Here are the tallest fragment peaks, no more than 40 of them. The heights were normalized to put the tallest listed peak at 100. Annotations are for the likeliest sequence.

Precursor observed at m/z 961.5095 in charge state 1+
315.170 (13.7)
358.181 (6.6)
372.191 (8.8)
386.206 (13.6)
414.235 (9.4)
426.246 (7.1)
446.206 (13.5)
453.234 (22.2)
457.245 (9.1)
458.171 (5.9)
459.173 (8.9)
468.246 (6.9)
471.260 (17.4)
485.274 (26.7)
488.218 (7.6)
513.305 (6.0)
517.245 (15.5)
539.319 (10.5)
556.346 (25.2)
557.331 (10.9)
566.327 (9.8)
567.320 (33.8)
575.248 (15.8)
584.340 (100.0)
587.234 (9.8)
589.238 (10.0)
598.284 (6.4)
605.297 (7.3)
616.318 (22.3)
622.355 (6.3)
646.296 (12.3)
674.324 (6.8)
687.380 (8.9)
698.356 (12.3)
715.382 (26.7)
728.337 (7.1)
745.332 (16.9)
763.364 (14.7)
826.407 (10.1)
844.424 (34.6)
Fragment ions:
ion	m/z
b6	584.340
b8	844.424
b6-NH3	567.320
b7	715.382
a6	556.346
b5	471.260
y7	763.364
int. SNI	315.170
int. ASNI	386.206
int. SNIM	446.206
b7-NH3	698.356
b8-H2O	826.407
b6-H2O	566.327
a7	687.380
int. VASN	372.191
int. NIME	488.218
y5	605.297
y6-H2O	674.324
Best match: VVASNIMEV (confidence 99%)
Monoisotopic mass: 960.4950 Da
Intensity explained: 59%
Cleavages seen: 6 of 8
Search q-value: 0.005
Protein: 6-phosphofructo-2-kinase/fructose-2,6-bisphosphatase 3 (PFKFB3, Q16875)
Position in protein: 160-168
Taxon: Homo sapiens
Residues whose order the peaks leave open: A3-S4

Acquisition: In terms of species, the sample is from Homo sapiens. The sample: material: pancreatic islets; clinical group: non-diabetic donor; treatment: none (untreated); extract: HLA class I-bound peptides (W6/32 immunoprecipitation). Keep in mind that nobody digested this sample with a protease before measuring it. The instrument used was timsTOF SCP.